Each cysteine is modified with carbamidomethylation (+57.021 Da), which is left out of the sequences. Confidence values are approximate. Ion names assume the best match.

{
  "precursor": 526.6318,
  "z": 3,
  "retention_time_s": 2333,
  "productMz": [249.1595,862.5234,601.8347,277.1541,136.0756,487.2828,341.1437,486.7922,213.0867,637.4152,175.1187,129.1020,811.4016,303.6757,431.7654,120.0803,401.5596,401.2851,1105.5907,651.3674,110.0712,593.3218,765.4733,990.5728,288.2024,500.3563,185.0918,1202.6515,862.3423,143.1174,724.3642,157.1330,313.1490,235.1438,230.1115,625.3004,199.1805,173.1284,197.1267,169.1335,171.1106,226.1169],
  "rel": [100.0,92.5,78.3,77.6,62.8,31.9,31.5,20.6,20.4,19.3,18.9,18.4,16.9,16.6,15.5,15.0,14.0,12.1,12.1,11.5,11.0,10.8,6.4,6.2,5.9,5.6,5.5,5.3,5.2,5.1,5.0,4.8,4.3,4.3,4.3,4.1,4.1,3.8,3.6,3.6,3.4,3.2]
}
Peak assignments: 110.0712 immonium H | 136.0756 immonium Y | 169.1335 VP-CO internal | 175.1187 y1 | 185.0918 PD-CO internal | 197.1267 VP internal | 213.0867 PD internal | 226.1169 QP internal | 249.1595 a2 | 277.1541 b2 | 288.2024 y2 | 341.1437 PDQ internal | 401.2851 y3 | 401.5596 y10^3 | 431.7654 y7^2 | 487.2828 y8-NH3^2 | 500.3563 y4 | 593.3218 y10-NH3^2 | 601.8347 y10^2 | 637.4152 y5 | 651.3674 y11^2 | 765.4733 y6 | 862.5234 y7 | 990.5728 y8 | 1202.6515 y10
Possible sequences:
  LYVPDQPQHVILR - almost certain
Chemical formula: C73H116N20O19; Calculated monoisotopic mass: 1576.8726 Da; Precursor error: +0.6 ppm; Share of listed intensity explained: 82%; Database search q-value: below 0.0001

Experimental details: In terms of species, the sample is from Burkholderia sp. H5.7(2011). Sample details: strain: SRS-46; genome: SAMN08567954; material: cells; treatment: uranyl nitrate; dose: 1000 µM uranium; time: 1 day; medium: 4 M medium with 0.04% yeast extract. Digestion: trypsin. Data were collected on Q Exactive.